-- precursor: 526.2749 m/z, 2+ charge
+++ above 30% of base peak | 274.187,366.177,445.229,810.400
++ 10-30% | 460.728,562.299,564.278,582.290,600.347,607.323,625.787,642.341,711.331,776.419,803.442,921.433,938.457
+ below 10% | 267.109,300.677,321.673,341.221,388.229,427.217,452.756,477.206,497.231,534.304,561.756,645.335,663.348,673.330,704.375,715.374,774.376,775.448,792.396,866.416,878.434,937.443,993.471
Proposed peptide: LQVEHPVTE
Chance of being right: 80%
Other contenders: IQVEHPVTE (20%)
Peaks accounted for (first sequence):
ion	m/z
int EH	267.109
b3	341.221
int VEH	366.177
y4-H2O	427.217
y4	445.229
y8-H2O^2	460.728
y5-H2O	564.278
y5	582.290
b5	607.323
b6	704.375
y6	711.331
a7	775.448
y7-H2O	792.396
b7	803.442
y7	810.400
y8-NH3	921.433
y8	938.457

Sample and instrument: Digestion of the proteins employed trypsin. Mass spectrometer Orbitrap Exploris 480, fragmentation HCD.